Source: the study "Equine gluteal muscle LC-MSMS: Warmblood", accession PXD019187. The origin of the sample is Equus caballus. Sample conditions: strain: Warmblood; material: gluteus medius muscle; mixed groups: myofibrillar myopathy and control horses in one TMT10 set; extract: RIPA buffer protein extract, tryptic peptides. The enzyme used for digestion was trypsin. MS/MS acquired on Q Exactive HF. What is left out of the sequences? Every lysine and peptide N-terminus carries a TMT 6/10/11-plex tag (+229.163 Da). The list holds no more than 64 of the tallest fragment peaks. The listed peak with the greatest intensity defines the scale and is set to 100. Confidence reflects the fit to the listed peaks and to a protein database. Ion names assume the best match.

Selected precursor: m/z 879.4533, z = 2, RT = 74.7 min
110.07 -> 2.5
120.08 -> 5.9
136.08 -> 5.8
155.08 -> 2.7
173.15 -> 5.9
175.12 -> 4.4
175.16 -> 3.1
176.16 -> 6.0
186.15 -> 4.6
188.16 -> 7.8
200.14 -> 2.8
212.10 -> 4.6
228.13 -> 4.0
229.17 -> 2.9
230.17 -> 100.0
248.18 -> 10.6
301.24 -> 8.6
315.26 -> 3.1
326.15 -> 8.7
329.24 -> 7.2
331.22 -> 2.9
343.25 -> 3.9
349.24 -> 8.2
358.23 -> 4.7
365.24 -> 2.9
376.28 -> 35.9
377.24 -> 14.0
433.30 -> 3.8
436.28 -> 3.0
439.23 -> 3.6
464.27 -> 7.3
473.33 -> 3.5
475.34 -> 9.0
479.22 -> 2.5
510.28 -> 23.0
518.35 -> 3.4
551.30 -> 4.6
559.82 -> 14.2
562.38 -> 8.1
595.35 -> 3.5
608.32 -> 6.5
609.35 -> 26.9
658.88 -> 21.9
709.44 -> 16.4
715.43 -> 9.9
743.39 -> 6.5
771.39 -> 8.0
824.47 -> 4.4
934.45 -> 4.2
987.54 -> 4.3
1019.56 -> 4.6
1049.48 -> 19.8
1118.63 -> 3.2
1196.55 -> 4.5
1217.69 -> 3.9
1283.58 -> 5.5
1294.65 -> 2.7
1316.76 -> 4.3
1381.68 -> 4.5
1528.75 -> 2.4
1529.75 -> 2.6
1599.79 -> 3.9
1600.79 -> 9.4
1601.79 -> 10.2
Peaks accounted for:
| m/z | ion |
|---|---|
| 376.28 | y1 +K |
| 475.34 | y2 +V |
| 562.38 | y3 +S |
| 709.44 | y4 +F |
| 824.47 | y5 +D |
| 987.54 | y6 +Y |
| 1294.65 | y9 +SGY |
| 1381.68 | y10 +S |
| 377.24 | b1 +F |
| 464.27 | b2 +S |
| 551.30 | b3 +S |
| 608.32 | b4 +G |
| 771.39 | b5 +Y |
| 934.45 | b6 +Y |
| 1049.48 | b7 +D |
| 1196.55 | b8 +F |
| 1283.58 | b9 +S |
| 349.24 | a1 |
| 436.28 | a2 |
| 743.39 | a5 |
| 120.08 | F immonium |
| 136.08 | Y immonium |
| 230.17 | cleaved tag |
Peptide matches:
* FSSGYYDFSVK, 99%
Modifications: only the fixed ones; Molecular formula: C78[13C]8H122N14[15N]2O23; Mass error: -8.9 ppm; Explained intensity: 52%; Bonds covered: 10 of 10; Observed mass: 1756.892 Da